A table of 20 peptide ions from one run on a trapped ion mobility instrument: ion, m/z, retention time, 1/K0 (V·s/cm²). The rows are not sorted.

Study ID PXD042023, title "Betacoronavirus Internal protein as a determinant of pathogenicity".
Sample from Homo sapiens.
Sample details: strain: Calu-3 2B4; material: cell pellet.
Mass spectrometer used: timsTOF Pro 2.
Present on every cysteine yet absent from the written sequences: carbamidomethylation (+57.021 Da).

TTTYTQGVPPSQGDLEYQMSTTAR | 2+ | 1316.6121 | 35.7 min | 1.327
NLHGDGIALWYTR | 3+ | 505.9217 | 36.3 min | 0.820
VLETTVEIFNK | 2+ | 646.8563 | 38.1 min | 0.973
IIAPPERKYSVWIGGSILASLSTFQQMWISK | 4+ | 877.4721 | 56.4 min | 0.952
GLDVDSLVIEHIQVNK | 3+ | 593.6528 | 43.2 min | 0.842
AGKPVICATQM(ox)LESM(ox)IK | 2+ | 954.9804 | 32.5 min | 1.134
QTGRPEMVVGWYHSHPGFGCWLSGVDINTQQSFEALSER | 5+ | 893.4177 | 47.6 min | 1.029
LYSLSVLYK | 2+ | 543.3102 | 39.7 min | 0.876
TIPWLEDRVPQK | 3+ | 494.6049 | 35.1 min | 0.799
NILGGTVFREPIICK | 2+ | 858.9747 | 40.0 min | 1.142
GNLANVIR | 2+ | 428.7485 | 22.2 min | 0.779
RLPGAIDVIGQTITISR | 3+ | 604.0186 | 43.3 min | 0.933
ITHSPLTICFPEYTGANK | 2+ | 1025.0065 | 39.2 min | 1.180
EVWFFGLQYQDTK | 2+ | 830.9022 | 49.0 min | 1.069
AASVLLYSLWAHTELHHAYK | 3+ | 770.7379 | 41.0 min | 1.005
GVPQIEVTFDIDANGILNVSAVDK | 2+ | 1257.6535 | 53.2 min | 1.361
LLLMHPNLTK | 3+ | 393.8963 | 29.9 min | 0.778
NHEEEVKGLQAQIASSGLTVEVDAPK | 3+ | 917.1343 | 38.0 min | 1.084
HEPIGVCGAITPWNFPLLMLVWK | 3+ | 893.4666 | 58.5 min | 1.019
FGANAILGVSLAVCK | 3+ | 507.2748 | 45.6 min | 0.856